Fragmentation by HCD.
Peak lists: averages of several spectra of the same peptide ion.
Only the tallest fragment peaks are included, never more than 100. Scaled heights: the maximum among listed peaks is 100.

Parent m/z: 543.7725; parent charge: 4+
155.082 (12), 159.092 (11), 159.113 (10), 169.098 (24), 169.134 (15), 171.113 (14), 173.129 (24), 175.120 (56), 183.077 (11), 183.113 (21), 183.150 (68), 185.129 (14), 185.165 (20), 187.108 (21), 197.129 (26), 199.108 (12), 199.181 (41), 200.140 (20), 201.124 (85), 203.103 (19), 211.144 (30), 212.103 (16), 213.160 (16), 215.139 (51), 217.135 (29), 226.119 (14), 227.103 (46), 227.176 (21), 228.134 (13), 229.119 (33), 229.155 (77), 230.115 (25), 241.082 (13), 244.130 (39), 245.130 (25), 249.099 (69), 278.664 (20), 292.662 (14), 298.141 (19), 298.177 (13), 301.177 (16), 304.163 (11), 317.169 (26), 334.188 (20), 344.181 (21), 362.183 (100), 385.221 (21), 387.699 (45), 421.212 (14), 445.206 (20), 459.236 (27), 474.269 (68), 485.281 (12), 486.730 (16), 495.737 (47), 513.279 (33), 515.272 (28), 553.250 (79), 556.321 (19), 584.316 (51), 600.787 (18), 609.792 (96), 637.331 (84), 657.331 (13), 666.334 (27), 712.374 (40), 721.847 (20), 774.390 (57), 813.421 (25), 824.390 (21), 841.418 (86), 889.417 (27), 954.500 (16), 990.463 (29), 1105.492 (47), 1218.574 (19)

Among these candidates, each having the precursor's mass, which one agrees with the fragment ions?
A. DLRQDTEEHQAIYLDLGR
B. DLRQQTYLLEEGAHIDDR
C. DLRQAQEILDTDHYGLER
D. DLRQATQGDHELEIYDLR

C, namely DLRQAQEILDTDHYGLER.

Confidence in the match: 99%
Ion assignments: 175.120 y1 | 304.163 y2 | 474.269 y4 | 637.331 y5 | 774.390 y6 | 387.699 y6++ | 889.417 y7 | 990.463 y8 | 495.737 y8++ | 1105.492 y9 | 553.250 y9++ | 1218.574 y10 | 609.792 y10++ | 666.334 y11++ | 229.119 b2 | 385.221 b3 | 513.279 b4 | 584.316 b5 | 292.662 b5++ | 712.374 b6 | 841.418 b7 | 421.212 b7++ | 954.500 b8 | 486.730 y8-H2O++ | 600.787 y10-H2O++ | 657.331 y11-H2O++ | 721.847 y12-H2O++ | 824.390 b7-NH3 | 201.124 a2 | 485.281 a4 | 556.321 a5 | 813.421 a7 | 171.113 int(GL) | 199.181 int(IL-CO) | 227.176 int(IL)